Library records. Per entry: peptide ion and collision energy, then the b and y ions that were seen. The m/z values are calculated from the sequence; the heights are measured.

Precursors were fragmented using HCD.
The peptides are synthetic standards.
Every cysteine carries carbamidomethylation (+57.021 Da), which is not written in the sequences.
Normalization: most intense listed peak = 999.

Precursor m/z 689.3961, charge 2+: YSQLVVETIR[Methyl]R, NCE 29
1203.673/500 (b10), 999.631/70 (y8), 886.547/330 (y7), 787.478/430 (y6), 690.382/190 (b6),
688.410/250 (y5), 607.864/310 (y10 2+), 591.314/280 (b5), 564.348/250 (y9 2+), 559.367/350 (y4),
492.245/500 (b4), 443.777/80 (y7 2+), 394.243/60 (y6 2+), 379.161/490 (b3), 251.103/120 (b2),
175.119/999 (y1)

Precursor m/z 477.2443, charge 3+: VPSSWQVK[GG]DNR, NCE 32
1233.597/130 (y9), 1146.565/160 (y8), 1059.533/160 (y7), 873.454/380 (y6), 745.395/699 (y5),
685.330/190 (b6), 665.829/290 (y10 2+), 646.327/999 (y4), 628.307/30 (b10 2+), 617.302/60 (y9 2+),
573.786/50 (y8 2+), 557.272/70 (b5), 437.230/40 (y6 2+), 404.189/599 (y3), 373.201/100 (y5 2+),
371.193/40 (b4), 323.667/70 (y4 2+), 289.162/829 (y2), 284.160/20 (b3), 197.128/90 (b2),
175.119/140 (y1)

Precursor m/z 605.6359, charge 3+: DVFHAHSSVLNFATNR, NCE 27
1207.585/50 (b11), 1108.575/20 (y10), 1093.542/100 (b10), 1021.543/40 (y9), 980.458/210 (b9),
934.510/70 (y8), 881.390/100 (b8), 835.442/380 (y7), 800.903/210 (y14 2+), 794.358/40 (b7),
727.368/120 (y13 2+), 722.358/999 (y6), 713.349/30 (b13 2+), 707.326/110 (b6), 677.831/150 (b12 2+),
658.839/60 (y12 2+), 623.320/40 (y11 2+), 608.315/659 (y5), 604.296/609 (b11 2+), 570.267/60 (b5),
547.275/360 (b10 2+), 499.230/50 (b4), 490.733/599 (b9 2+), 461.247/729 (y4), 441.199/480 (b8 2+),
418.225/70 (y7 2+), 397.683/110 (b7 2+), 390.210/320 (y3), 362.171/20 (b3), 361.683/60 (y6 2+),
354.167/110 (b6 2+), 304.661/60 (y5 2+), 289.162/40 (y2), 215.103/110 (b2), 175.119/100 (y1)

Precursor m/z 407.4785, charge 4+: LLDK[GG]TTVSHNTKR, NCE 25
742.395/220 (y6), 700.866/100 (y11 2+), 655.363/80 (y5), 643.352/130 (y10 2+), 522.283/829 (y9 2+),
518.305/230 (y4), 505.274/889 (y12 3+), 471.759/919 (y8 2+), 467.580/999 (y11 3+), 429.237/160 (y10 3+),
421.236/799 (y7 2+), 393.721/70 (b6 2+), 371.701/749 (y6 2+), 343.198/70 (b5 2+), 342.202/70 (b3),
328.185/260 (y5 2+), 314.842/60 (y8 3+), 292.674/60 (b4 2+), 281.159/40 (y7 3+), 227.175/310 (b2),
175.119/120 (y1)

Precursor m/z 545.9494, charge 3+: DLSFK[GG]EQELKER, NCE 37
1173.622/210 (y8), 931.484/999 (y7), 802.442/569 (y6), 705.357/50 (b5), 704.365/360 (y10 2+),
674.383/360 (y5), 666.843/30 (b10 2+), 660.849/230 (y9 2+), 587.315/529 (y8 2+), 545.341/390 (y4),
466.246/50 (y7 2+), 432.257/360 (y3), 401.725/20 (y6 2+), 316.150/70 (b3), 304.162/260 (y2),
273.174/40 (y4 2+), 229.118/310 (b2), 175.119/270 (y1)

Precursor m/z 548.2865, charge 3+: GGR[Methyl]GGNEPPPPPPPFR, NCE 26
1001.557/10 (y9), 904.504/230 (y8), 836.401/60 (b9), 807.451/789 (y7), 764.905/10 (y14 2+),
739.348/330 (b8), 734.870/10 (b15 2+), 710.398/789 (y6), 642.295/619 (b7), 613.346/250 (y5),
516.293/60 (y4), 515.757/70 (b11 2+), 513.253/100 (b6), 501.282/490 (y9 2+), 467.230/480 (b10 2+),
452.756/470 (y8 2+), 418.704/999 (b9 2+), 404.229/310 (y7 2+), 399.210/10 (b5), 370.178/689 (b8 2+),
355.703/160 (y6 2+), 321.651/30 (b7 2+), 307.176/40 (y5 2+)

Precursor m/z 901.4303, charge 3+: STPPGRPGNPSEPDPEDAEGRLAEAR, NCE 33
1730.762/30 (b17), 1389.639/280 (b14), 1313.644/20 (y12), 1229.068/40 (b24 2+), 1177.560/60 (b12),
1053.988/30 (y20 2+), 919.929/20 (y17 2+), 864.432/20 (b9), 763.366/40 (y14 2+), 657.326/999 (y12 2+),
596.315/40 (b6), 559.320/20 (y5), 544.278/70 (y10 2+), 486.765/190 (y9 2+), 446.236/10 (y4),
386.725/60 (y7 2+), 246.156/240 (y2), 189.087/10 (b2), 175.119/80 (y1)

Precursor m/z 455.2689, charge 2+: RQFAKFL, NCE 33
778.436/40 (b6), 631.367/999 (b5), 503.272/559 (b4), 432.235/100 (b3), 389.722/410 (b6 2+),
285.167/70 (b2), 279.170/270 (y2), 132.102/70 (y1)

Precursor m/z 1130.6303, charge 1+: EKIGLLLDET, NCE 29
1011.572/779 (b9), 1001.588/110 (y9), 882.529/999 (b8), 873.493/320 (y8), 767.503/739 (b7),
760.409/190 (y7), 703.387/60 (y6), 654.419/919 (b6), 590.303/180 (y5), 541.334/659 (b5),
477.219/130 (y4), 428.250/250 (b4), 371.229/629 (b3), 364.135/70 (y3), 258.145/300 (b2),
249.108/50 (y2)